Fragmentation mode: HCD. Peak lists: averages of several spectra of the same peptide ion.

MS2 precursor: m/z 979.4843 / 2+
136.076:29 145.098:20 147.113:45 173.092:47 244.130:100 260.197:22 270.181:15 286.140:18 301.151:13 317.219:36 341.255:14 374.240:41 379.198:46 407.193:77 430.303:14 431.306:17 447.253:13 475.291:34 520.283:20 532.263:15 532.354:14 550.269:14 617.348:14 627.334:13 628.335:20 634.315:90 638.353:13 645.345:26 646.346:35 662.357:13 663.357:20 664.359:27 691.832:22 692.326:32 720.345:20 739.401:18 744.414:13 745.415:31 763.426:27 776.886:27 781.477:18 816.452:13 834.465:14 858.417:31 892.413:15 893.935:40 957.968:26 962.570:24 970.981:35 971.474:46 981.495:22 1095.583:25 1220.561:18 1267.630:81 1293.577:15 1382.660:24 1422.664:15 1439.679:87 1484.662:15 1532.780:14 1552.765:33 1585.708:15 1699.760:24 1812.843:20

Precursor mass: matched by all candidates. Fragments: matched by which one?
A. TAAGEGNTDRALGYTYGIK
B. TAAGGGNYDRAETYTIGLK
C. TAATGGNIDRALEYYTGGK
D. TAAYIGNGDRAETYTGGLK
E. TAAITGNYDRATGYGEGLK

D
The b and y ion matches total 7 for A, 8 for B, 3 for C, 14 for D and 6 for E.

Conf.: near certain
What each peak is: imm Y at 136.076; a2 at 145.098; y1 at 147.113; b2 at 173.092; b3 at 244.130; y2 at 260.197; y3 at 317.219; y4 at 374.240; a4 at 379.198; b4 at 407.193; y5 at 475.291; b5 at 520.283; y12++ at 634.315; y6 at 638.353; y7 at 739.401; parent-NH3++ at 970.981; parent-NH3++ 13C at 971.474; y10 at 1095.583; y12 at 1267.630